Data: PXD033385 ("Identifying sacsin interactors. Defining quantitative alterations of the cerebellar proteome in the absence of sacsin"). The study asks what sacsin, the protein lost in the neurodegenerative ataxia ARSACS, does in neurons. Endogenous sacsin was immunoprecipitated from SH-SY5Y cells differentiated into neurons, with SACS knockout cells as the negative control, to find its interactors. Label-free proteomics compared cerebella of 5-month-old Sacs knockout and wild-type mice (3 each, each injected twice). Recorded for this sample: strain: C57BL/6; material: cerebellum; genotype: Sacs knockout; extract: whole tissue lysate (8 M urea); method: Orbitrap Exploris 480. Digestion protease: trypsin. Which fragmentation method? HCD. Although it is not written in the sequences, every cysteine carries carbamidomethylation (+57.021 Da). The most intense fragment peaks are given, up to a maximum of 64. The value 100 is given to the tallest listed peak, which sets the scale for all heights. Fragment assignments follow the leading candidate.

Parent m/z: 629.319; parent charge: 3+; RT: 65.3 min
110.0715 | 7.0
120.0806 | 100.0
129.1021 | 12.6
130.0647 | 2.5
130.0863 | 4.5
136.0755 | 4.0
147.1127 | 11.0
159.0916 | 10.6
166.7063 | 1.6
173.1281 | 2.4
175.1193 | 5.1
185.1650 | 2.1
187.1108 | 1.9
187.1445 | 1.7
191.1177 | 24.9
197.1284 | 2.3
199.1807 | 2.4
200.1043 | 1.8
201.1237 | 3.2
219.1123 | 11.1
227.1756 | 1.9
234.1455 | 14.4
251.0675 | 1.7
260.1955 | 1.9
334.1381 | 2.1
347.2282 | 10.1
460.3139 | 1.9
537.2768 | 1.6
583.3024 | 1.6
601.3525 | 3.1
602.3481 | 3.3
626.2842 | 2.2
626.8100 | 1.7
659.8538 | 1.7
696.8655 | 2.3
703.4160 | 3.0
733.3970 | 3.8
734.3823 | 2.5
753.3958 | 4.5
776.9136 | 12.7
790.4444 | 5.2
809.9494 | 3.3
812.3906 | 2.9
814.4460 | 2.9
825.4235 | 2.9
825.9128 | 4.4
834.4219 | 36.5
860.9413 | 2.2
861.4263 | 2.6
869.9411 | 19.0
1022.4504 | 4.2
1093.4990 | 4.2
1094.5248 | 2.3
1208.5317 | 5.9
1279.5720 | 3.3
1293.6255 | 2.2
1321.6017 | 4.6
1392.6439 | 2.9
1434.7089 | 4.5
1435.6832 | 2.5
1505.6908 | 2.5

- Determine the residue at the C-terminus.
  Lysine, written K.

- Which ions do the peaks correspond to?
  147.1127 is y1 +K; 234.1455 is y2 +S; 347.2282 is y3 +L; 460.3139 is y4 +I; 703.4160 is y6 +GW; 790.4444 is y7 +S; 602.3481 is y11(2+); 659.8538 is y12(2+) +D; 733.3970 is y13(2+) +F; 776.9136 is y14(2+) +S; 834.4219 is y15(2+) +D; 869.9411 is y16(2+) +A; 219.1123 is b2 +FA; 334.1381 is b3 +D; 129.1021 is y1-H2O; 130.0863 is y1-NH3; 825.4235 is y15-H2O(2+); 825.9128 is y15-NH3(2+); 860.9413 is y16-H2O(2+); 861.4263 is b16-H2O(2+); 191.1177 is a2; 173.1281 is int SL-CO; 199.1807 is int IL-CO; 201.1237 is int SL; 227.1756 is int IL; 120.0806 is imm. F; 159.0916 is imm. W

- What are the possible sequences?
  #1 FADSFDRGSLSGWILSK (near certain, 99%)

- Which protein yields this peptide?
  Calnexin (Canx, P35564, Mus musculus), residues 72 to 88.

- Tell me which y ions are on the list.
  y1, y2, y3, y4, y6, y7, y11, y12, y13, y14, y15 and y16.

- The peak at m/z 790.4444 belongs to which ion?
  For m/z 790.4444, the assignment is y7: the last 7 residues (SGWILSK), charge 1+.